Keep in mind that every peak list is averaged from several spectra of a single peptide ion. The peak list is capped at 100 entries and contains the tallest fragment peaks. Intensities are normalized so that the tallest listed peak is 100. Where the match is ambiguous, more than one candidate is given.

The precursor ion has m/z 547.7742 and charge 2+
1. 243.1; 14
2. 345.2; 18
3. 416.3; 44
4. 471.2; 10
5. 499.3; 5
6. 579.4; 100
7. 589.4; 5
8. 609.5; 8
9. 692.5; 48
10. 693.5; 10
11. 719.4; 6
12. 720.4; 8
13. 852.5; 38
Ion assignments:
* 345.2 = y3
* 416.3 = y4
* 579.4 = y5
* 692.5 = y6
* 852.5 = y7
* 243.1 = b3
* 499.3 = b5-17
* 693.5 = y6 isotope
Suggested sequence: AGNC(cam)LYALGR (confident)
Formula: C46H75N15O14S; Order not shown by the fragments: A1-N3, L8-R10

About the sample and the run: Derived from Zea mays. Acquired with HCD fragmentation. Fragment m/z values are accurate only to about 0.5.